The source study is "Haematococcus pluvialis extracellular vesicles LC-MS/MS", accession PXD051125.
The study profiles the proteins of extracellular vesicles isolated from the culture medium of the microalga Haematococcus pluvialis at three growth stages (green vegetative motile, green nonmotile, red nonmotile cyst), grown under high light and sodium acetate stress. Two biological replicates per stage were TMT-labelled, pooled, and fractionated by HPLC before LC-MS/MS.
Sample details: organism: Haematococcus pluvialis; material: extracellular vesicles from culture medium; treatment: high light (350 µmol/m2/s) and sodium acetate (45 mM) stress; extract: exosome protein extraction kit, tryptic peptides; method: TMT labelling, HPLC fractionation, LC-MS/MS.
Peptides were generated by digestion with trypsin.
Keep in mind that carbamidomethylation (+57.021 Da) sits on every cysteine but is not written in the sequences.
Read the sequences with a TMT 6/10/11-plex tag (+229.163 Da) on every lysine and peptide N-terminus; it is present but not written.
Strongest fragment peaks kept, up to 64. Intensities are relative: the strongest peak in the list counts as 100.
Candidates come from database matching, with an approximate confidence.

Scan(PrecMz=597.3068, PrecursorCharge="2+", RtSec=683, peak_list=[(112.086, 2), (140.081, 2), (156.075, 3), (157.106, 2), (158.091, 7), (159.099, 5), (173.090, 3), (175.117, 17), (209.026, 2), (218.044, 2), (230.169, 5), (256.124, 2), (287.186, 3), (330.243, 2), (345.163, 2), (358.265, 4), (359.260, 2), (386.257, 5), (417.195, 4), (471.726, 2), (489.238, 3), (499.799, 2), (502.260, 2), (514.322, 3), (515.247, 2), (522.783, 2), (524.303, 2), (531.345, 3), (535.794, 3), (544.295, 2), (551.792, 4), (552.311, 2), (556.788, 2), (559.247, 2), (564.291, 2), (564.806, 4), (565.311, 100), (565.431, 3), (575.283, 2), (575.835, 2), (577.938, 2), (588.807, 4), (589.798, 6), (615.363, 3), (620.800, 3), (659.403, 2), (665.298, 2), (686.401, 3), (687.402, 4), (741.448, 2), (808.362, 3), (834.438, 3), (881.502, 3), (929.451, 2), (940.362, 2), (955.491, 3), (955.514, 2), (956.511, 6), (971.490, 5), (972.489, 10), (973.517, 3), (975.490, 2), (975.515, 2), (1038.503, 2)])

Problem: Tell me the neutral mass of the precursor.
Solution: Neutral mass = 2 × (m/z − 1.00728) = 1192.599 Da.

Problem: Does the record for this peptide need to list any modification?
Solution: Affirmative: oxidation on M6.

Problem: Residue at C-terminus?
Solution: Arginine, i.e. R.

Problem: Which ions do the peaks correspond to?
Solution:
immonium R-NH3 112.086
y1-H2O 157.106
y1-NH3 158.091
y1 175.117
intact tag 230.169
b1 287.186
a2 358.265
b2 386.257
b3 514.322
precursor-CH4SO^2 565.311
precursor-NH3^2 588.807
b4 615.363
b5 686.401
y7 808.362

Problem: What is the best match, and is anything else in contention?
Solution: GVQTAM[Oxidation]ADR 99%